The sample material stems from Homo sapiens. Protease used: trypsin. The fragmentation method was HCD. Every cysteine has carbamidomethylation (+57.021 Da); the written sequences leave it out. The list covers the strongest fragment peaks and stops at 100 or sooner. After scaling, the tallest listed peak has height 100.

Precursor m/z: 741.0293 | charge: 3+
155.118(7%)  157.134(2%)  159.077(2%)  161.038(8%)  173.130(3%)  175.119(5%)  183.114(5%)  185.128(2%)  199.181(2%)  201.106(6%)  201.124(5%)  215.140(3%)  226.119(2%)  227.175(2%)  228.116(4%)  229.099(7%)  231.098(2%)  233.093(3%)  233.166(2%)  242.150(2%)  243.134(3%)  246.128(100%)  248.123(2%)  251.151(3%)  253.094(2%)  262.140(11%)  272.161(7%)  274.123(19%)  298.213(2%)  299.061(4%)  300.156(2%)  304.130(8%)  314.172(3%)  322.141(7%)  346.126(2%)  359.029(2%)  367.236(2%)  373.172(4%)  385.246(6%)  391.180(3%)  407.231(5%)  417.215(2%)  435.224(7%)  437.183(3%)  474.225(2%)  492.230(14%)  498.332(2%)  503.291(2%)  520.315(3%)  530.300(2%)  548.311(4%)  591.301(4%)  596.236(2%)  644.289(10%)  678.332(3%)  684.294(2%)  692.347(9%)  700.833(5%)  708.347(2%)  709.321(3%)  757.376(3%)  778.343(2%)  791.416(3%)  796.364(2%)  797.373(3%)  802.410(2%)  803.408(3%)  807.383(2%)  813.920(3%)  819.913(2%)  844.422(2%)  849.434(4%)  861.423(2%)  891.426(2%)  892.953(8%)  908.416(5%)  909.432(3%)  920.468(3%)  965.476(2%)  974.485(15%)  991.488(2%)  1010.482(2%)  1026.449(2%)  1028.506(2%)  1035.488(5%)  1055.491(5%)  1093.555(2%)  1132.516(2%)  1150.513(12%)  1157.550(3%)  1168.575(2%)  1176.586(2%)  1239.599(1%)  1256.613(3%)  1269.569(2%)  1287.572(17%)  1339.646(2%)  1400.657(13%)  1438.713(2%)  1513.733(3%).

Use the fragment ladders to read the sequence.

The precursor, m/z 741.0293 with charge state 3+, has neutral mass 2220.066 Da.

With water plus a proton (19.018) as the starting point, the y ladder from the C-terminus reads:
y2 262.140: +243.122 = a gap that may be D + K, or R + S (this step gives no order)
y3 391.180: +129.040 = E
y4 492.230: +101.050 = T
y5 591.301: +99.071 = V
y6 692.347: +101.046 = T
y7 791.416: +99.069 = V
y8 920.468: +129.052 = E
y9 1035.488: +115.020 = D
y10 1150.513: +115.025 = D
y11 1287.572: +137.059 = H
y12 1400.657: +113.085 = L/I
y13 1513.733: +113.076 = L/I
Taking the last y ion from MH+ leaves 707.34 = residues left unassigned

Beginning at a proton (1.007), read the b ions from the N-terminus:
b2 274.123: +273.116 = a gap that may be C(+57.02) + L/I, or S + W (this step gives no order)
b3 437.183: +163.060 = Y
b 708.347: +271.164 = residues left unassigned

What the steps support is <273.116>Y<271.164>LLHDDEVTVTE<243.122>; they leave the rest open. Any L could be I.

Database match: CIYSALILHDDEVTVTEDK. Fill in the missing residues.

Gap 273.116 -> C[Carbamidomethyl]I (273.115)
Gap 271.164 -> SAL (271.153)
Gap 243.122 -> DK (243.122)
Calculated mass 2220.062 Da; observed 2220.066 Da.

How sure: very high
Fragment annotation: 262.140 y2 | 391.180 y3 | 492.230 y4 | 591.301 y5 | 692.347 y6 | 791.416 y7 | 920.468 y8 | 1035.488 y9 | 1150.513 y10 | 1287.572 y11 | 644.289 y11++ | 1400.657 y12 | 700.833 y12++ | 1513.733 y13 | 757.376 y13++ | 813.920 y14++ | 849.434 y15++ | 892.953 y16++ | 974.485 y17++ | 274.123 b2 | 437.183 b3 | 708.347 b6 | 373.172 y3-H2O | 474.225 y4-H2O | 1269.569 y11-H2O | 965.476 y17-H2O++ | 803.408 b7-H2O | 1168.575 b10-H2O | 246.128 a2 | 157.134 int AL-CO | 159.077 int SA | 173.130 int VT-CO | 183.114 int VT-H2O | 185.128 int AL | 199.181 int LI-CO | 201.124 int VT | 227.175 int LI | 231.098 int TE | 251.151 int LH | 253.094 int HD | 272.161 int SAL | 298.213 int ALI | 304.130 int YSA-H2O | 322.141 int YSA | 346.126 int TED | 385.246 int SALI | 435.224 int IYSA